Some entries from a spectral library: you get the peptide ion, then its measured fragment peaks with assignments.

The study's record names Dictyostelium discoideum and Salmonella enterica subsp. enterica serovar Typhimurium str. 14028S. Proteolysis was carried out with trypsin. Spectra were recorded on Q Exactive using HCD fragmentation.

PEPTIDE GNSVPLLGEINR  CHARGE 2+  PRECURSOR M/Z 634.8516
Masse 101.0711 Int. 22
Masse 101.2756 Int. 27
Masse 101.2833 Int. 36
Masse 101.3944 Int. 12
Masse 110.0711 Int. 30
Masse 120.0805 Int. 69
Masse 127.0502 Int. 19
Masse 129.1016 Int. 44
Masse 130.0866 Int. 17
Masse 136.0751 Int. 46
Masse 141.1021 Int. 15
Masse 147.1128 Int. 21
Masse 155.0440 Int. 26 "b2-NH3"
Masse 159.0908 Int. 50
Masse 159.1126 Int. 22
Masse 172.0711 Int. 117 "b2"
Masse 173.1284 Int. 17
Masse 175.1189 Int. 52 "y1"
Masse 183.1484 Int. 88 "int PL-CO"
Masse 201.1226 Int. 13
Masse 211.1431 Int. 73 "int PL"
Masse 223.0827 Int. 25
Masse 224.0660 Int. 38
Masse 231.1090 Int. 23 "a3"
Masse 241.0921 Int. 438 "b3-H2O"
Masse 242.0758 Int. 11 "b3-NH3"
Masse 259.1025 Int. 168 "b3"
Masse 294.1547 Int. 32
Masse 295.1378 Int. 72
Masse 312.1652 Int. 74
Masse 313.1490 Int. 50
Masse 322.1500 Int. 82
Masse 324.2283 Int. 21 "int PLL"
Masse 330.1756 Int. 29 "a4"
Masse 340.1603 Int. 96 "b4-H2O"
Masse 358.1711 Int. 17 "b4"
Masse 402.2435 Int. 34 "y3"
Masse 433.2434 Int. 22
Masse 456.2678 Int. 122 "y8^2"
Masse 469.2294 Int. 26
Masse 510.2915 Int. 20 "int PLLGE"
Masse 531.2856 Int. 12 "y4"
Masse 588.3074 Int. 146 "y5"
Masse 701.3922 Int. 147 "y6"
Masse 814.4761 Int. 45 "y7"
Masse 873.4524 Int. 14
Masse 877.4852 Int. 18
Masse 894.5077 Int. 36 "y8-NH3"
Masse 911.5262 Int. 1000 "y8"
Masse 992.5137 Int. 17
Masse 1010.5839 Int. 14 "y9"
Masse 1097.6229 Int. 18 "y10"
Chance of being right: 0.99

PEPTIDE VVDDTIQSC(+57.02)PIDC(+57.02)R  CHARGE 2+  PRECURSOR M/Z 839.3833
Masse 115.0501 Int. 36
Masse 120.0809 Int. 366
Masse 129.1020 Int. 73
Masse 171.1490 Int. 668 "a2"
Masse 175.1188 Int. 123 "y1"
Masse 178.0531 Int. 102
Masse 199.1435 Int. 367 "b2"
Masse 210.0247 Int. 89
Masse 217.0809 Int. 84 "int DT"
Masse 231.0604 Int. 36 "int DD"
Masse 233.1643 Int. 79
Masse 242.1493 Int. 76 "int IQ"
Masse 248.1604 Int. 44
Masse 261.1596 Int. 41
Masse 281.1132 Int. 37
Masse 288.1343 Int. 163
Masse 296.1947 Int. 38
Masse 306.1442 Int. 34
Masse 307.1464 Int. 80
Masse 312.1547 Int. 87 "int DTI-H2O"
Masse 314.0974 Int. 270 "int DDT-H2O"
Masse 314.1712 Int. 134 "b3"
Masse 330.1285 Int. 95 "int VDD"
Masse 330.1646 Int. 34 "int DTI"
Masse 332.1079 Int. 310 "int DDT"
Masse 335.1488 Int. 1000 "y2"
Masse 395.1585 Int. 35
Masse 399.1870 Int. 37
Masse 413.1654 Int. 198
Masse 419.2275 Int. 39
Masse 427.1818 Int. 175
Masse 429.1956 Int. 141 "b4"
Masse 431.1762 Int. 178 "int VDDT"
Masse 433.7328 Int. 72
Masse 445.1934 Int. 135 "int DDTI"
Masse 450.1751 Int. 278 "y3"
Masse 502.2495 Int. 42 "a5"
Masse 512.2352 Int. 213 "b5-H2O"
Masse 526.2503 Int. 126
Masse 530.2448 Int. 298 "b5"
Masse 544.2615 Int. 136
Masse 565.7765 Int. 34
Masse 625.3114 Int. 108 "b6-H2O"
Masse 660.3115 Int. 750 "y5"
Masse 776.3911 Int. 139
Masse 803.3077 Int. 37 "y6-NH3"
Masse 820.3426 Int. 379 "y6"
Masse 821.3327 Int. 146
Masse 907.3736 Int. 859 "y7"
Masse 909.3641 Int. 91
Masse 1017.4187 Int. 128 "y8-H2O"
Masse 1018.4133 Int. 304 "y8-NH3"
Masse 1035.4343 Int. 799 "y8"
Masse 1037.4198 Int. 112
Masse 1113.4718 Int. 83
Masse 1129.5322 Int. 86
Masse 1130.5394 Int. 204
Masse 1132.5116 Int. 67
Masse 1148.5168 Int. 296 "y9"
Masse 1249.5731 Int. 152 "y10"
Masse 1250.5469 Int. 82
Masse 1364.5714 Int. 91
Masse 1479.6029 Int. 188
Masse 1480.6091 Int. 200
Chance of being right: 0.99